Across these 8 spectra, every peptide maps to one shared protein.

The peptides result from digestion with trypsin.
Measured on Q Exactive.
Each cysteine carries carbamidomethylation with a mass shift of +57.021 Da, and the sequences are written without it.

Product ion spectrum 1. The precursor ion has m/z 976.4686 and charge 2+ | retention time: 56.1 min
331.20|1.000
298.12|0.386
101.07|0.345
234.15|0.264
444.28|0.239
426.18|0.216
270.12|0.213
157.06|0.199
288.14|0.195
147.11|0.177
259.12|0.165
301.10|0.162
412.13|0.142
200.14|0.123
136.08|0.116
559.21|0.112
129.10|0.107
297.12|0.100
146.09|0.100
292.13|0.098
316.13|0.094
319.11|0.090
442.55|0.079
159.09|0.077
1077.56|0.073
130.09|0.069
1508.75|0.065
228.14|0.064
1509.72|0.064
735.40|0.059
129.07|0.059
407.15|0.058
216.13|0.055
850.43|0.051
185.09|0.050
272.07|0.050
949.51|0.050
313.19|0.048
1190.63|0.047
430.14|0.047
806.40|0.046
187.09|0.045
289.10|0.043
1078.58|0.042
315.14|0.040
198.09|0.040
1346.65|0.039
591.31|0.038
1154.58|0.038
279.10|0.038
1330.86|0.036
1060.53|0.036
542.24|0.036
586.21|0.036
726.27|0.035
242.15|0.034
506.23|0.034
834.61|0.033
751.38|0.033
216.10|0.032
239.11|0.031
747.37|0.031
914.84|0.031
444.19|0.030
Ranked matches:
1. EWQCGTIQVDYQLPSK 99%
Fragment ions: y1 147.11; y2 234.15; y3 331.20; y4 444.28; y6 735.40; y7 850.43; y8 949.51; y9 1077.56; y10 1190.63; y13 1508.75; b2 316.13; b3 444.19; y1-H2O 129.10; y1-NH3 130.09; y2-H2O 216.13; y3-H2O 313.19; y9-NH3 1060.53; b2-H2O 298.12; b3-H2O 426.18; b4-H2O 586.21; a2 288.14; int PS 185.09; int QV-CO 200.14; int QV 228.14; int IQ 242.15; int DY 279.10; int QC 289.10; int YQ 292.13; int CGT-H2O 301.10; int WQ 315.14; int CGT 319.11; int QVDY 506.23; immonium Q 101.07; immonium Y 136.08; immonium W 159.09

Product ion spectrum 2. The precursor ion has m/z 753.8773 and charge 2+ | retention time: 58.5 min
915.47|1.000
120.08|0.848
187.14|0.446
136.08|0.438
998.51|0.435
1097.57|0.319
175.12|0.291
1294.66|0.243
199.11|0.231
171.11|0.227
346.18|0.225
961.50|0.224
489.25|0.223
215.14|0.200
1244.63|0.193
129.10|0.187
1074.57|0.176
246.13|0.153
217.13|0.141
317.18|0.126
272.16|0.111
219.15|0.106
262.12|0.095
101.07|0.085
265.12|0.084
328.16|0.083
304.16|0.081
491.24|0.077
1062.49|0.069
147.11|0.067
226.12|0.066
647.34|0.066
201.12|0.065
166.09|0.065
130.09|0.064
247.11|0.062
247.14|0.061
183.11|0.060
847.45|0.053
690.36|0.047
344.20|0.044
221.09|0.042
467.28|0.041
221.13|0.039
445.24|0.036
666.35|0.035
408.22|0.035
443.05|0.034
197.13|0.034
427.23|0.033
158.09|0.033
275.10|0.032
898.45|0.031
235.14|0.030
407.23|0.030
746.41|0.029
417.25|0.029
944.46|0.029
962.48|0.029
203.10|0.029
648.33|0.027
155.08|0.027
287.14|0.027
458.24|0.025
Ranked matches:
1. TPFVM[Oxidation]PQSLWER 99%
Fragment ions: y1 175.12; y2 304.16; y5 690.36; y7 915.47; y7 2+ 458.24; y8 1062.49; b2 199.11; b3 346.18; b4 445.24; y1-NH3 158.09; y2-NH3 287.14; y7-NH3 898.45; y8-CH4SO 998.51; y9-CH4SO 1097.57; b3-H2O 328.16; b4-H2O 427.23; a2 171.11; a4 417.25; int PFV 344.20; int PFVM[Oxidation] 491.24; immonium Q 101.07; immonium F 120.08

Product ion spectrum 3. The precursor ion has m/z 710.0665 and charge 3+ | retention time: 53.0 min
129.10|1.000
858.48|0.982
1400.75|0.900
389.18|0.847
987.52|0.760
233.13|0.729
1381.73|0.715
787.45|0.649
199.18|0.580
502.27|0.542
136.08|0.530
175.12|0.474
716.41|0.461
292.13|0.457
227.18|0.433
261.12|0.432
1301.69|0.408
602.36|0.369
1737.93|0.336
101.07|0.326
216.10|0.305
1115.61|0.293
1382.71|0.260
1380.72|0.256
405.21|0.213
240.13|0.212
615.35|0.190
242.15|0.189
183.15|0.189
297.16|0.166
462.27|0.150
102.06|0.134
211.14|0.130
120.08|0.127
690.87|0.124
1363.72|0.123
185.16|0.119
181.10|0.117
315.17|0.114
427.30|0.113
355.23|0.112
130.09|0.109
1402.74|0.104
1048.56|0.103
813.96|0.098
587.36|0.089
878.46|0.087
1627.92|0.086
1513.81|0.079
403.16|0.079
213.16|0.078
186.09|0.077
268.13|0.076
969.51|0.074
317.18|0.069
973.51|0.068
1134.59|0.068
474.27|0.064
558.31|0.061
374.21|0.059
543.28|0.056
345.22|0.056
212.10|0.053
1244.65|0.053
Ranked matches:
1. IPYQLIVGEKEAANGSLAVR 99%
Fragment ions: y1 175.12; y3 345.22; y6 602.36; y7 716.41; y8 787.45; y9 858.48; y10 987.52; y11 1115.61; y11 2+ 558.31; y12 1244.65; y13 1301.69; y14 1400.75; y16 2+ 813.96; b2 211.14; b3 374.21; b4 502.27; b5 615.35; y10-H2O 969.51; a2 183.15; a4 474.27; a5 587.36; int IV-CO 185.16; int AN 186.09; int LI-CO 199.18; int IV 213.16; int LI 227.18; int PY-CO 233.13; int QL 242.15; int PY 261.12; int YQ 292.13; int GEK-H2O 297.16; int GEK 315.17; int QLI 355.23; int PYQ 389.18; int YQL 405.21; immonium Q 101.07; immonium E 102.06; immonium Y 136.08

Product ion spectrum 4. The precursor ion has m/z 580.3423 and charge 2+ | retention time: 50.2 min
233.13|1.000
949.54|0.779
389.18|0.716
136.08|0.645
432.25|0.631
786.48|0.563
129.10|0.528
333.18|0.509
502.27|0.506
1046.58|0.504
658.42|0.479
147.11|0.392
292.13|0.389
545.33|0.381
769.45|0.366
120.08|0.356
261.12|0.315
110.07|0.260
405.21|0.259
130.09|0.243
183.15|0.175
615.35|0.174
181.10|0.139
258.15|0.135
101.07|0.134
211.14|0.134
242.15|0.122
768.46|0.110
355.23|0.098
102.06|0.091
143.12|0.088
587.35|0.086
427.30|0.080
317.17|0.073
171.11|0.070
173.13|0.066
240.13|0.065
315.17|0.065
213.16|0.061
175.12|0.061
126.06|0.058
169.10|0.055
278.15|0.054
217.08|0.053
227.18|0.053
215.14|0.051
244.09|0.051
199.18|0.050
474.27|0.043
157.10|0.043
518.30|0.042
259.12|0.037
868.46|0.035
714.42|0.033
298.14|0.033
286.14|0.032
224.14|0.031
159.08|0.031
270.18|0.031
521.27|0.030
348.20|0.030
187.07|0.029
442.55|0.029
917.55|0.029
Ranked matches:
1. IPYQLIVGEK 99%
Fragment ions: y1 147.11; y3 333.18; y4 432.25; y5 545.33; y6 658.42; y7 786.48; y8 949.54; y9 1046.58; b2 211.14; b4 502.27; b5 615.35; y1-H2O 129.10; y1-NH3 130.09; y2-H2O 258.15; y3-H2O 315.17; y7-H2O 768.46; y7-NH3 769.45; a2 183.15; a4 474.27; a5 587.35; int VG 157.10; int GE-CO 159.08; int GE 187.07; int LI-CO 199.18; int IV 213.16; int LI 227.18; int PY-CO 233.13; int QL 242.15; int PY 261.12; int IVG 270.18; int VGE 286.14; int YQ 292.13; int QLI 355.23; int PYQ 389.18; int YQL 405.21; int YQLI 518.30; int PYQLIV 714.42; immonium Q 101.07; immonium E 102.06; immonium Y 136.08

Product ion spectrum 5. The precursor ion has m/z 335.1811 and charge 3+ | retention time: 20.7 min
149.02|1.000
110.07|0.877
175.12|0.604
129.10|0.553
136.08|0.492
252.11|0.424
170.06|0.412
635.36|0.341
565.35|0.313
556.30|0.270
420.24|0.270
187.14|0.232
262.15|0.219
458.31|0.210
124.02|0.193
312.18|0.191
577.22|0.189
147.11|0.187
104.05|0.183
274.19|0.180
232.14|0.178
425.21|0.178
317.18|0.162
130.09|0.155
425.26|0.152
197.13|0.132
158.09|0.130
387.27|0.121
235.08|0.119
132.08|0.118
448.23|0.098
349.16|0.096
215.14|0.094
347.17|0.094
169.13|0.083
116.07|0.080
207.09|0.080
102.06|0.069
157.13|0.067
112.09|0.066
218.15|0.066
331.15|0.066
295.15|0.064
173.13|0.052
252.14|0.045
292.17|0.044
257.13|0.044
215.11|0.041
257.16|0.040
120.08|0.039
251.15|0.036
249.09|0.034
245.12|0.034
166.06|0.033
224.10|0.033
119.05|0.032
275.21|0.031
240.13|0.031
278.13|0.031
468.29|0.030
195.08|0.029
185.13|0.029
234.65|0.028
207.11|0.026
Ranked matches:
1. HNPVMLHR 99%
Fragment ions: y1 175.12; y2 312.18; y3 425.26; y4 556.30; b2 252.11; b3 349.16; b4 448.23; y1-NH3 158.09; y2-NH3 295.15; b2-NH3 235.08; b3-H2O 331.15; a4 420.24; immonium M 104.05; immonium H 110.07; immonium R-NH3 112.09

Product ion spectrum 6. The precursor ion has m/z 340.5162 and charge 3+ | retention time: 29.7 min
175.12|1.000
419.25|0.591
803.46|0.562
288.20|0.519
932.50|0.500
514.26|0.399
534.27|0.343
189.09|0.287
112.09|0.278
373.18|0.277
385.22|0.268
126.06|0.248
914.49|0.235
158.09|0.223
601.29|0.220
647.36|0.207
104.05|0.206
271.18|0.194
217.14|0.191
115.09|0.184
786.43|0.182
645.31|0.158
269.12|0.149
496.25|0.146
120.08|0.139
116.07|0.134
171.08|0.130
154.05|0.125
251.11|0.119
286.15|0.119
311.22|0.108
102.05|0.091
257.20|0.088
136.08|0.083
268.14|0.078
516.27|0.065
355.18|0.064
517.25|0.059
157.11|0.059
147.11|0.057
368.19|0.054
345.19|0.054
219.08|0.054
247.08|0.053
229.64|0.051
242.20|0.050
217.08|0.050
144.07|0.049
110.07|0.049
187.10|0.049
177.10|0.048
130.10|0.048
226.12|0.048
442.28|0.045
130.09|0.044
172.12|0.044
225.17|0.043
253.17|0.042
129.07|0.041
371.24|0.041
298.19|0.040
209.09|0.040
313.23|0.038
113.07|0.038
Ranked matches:
1. SERLDMIR 99%
Fragment ions: y1 175.12; y2 288.20; y3 419.25; y4 534.27; y5 647.36; y6 803.46; y7 932.50; b2 217.08; b3 373.18; b3 2+ 187.10; b5 601.29; y1-H2O 157.11; y1-NH3 158.09; y2-NH3 271.18; y4-H2O 516.27; y6-NH3 786.43; y7-H2O 914.49; b3-H2O 355.18; a2 189.09; a3 345.19; int DM-CO 219.08; int DM 247.08; int ER-H2O 268.14; int ER 286.15; int RLD 385.22; int ERLD 514.26; immonium E 102.05; immonium M 104.05; immonium R-NH3 112.09

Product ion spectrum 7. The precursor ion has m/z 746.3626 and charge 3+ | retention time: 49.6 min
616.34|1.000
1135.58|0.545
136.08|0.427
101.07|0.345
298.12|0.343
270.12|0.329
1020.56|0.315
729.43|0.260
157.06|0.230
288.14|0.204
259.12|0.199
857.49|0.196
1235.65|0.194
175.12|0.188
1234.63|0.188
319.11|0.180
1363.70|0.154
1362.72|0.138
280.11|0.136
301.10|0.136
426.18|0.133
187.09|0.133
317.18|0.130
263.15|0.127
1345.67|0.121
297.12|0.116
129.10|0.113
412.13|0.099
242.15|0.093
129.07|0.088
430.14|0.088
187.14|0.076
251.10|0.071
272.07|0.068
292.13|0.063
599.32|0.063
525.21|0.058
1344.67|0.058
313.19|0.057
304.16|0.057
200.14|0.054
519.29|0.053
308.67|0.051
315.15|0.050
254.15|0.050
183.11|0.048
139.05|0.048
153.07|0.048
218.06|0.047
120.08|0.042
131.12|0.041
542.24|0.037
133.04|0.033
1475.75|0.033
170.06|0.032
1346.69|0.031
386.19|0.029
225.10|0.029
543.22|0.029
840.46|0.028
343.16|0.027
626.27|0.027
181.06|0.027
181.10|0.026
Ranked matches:
1. EWQCGTIQVDYQLPSKER 99%
Fragment ions: y1 175.12; y2 304.16; y4 519.29; y5 616.34; y5 2+ 308.67; y6 729.43; y7 857.49; y8 1020.56; y9 1135.58; y11 1362.72; y5-NH3 599.32; y7-NH3 840.46; y11-NH3 1345.67; b2-H2O 298.12; b3-H2O 426.18; a2 288.14; int CG 218.06; int IQ 242.15; int YQ 292.13; int CGT-H2O 301.10; int PSK 313.19; int WQ 315.15; int CGT 319.11; int QVD 343.16; immonium Q 101.07; immonium C(cam) 133.04; immonium Y 136.08

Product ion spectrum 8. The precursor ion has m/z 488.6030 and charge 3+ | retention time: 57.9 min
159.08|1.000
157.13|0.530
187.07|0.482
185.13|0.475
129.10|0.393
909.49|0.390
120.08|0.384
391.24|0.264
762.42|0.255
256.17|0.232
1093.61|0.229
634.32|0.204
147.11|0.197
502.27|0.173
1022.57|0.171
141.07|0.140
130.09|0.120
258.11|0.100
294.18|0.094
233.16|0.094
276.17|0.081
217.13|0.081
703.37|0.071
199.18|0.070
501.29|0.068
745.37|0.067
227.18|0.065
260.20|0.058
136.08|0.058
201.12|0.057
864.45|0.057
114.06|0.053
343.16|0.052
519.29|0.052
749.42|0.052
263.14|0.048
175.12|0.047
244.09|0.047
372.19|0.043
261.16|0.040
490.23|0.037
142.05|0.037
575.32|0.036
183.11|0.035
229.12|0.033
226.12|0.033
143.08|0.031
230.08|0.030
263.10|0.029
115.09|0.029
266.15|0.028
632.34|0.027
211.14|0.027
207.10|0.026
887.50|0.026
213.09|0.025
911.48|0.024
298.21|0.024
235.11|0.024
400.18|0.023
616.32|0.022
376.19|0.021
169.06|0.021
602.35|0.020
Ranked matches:
1. DAALALFKDQPFK 99%
Fragment ions: y1 147.11; y2 294.18; y3 391.24; y5 634.32; y6 762.42; y7 909.49; y8 1022.57; y9 1093.61; b2 187.07; b3 258.11; y1-H2O 129.10; y1-NH3 130.09; y2-H2O 276.17; y4-H2O 501.29; y4-NH3 502.27; y5-H2O 616.32; b2-H2O 169.06; a2 159.08; int AA-CO 115.09; int AA 143.08; int AL-CO 157.13; int AL 185.13; int QP 226.12; int LF-CO 233.16; int DQ 244.09; int AAL 256.17; int LF 261.16; int LAL 298.21; int KDQ 372.19; immonium F 120.08

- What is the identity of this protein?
  Threonine--tRNA ligase (thrS, A0A0B7GZ01, Treponema phagedenis).

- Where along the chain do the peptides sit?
  SERLDMIR (6-13), DAALALFKDQPFK (83-95), TPFVMPQSLWER (235-246), EWQCGTIQVDYQLPSK (419-434), EWQCGTIQVDYQLPSKER (419-436), HNPVMLHR (449-456), IPYQLIVGEK (534-543), IPYQLIVGEKEAANGSLAVR (534-553).

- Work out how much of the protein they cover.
  In residues: 79 of 583, or 14%.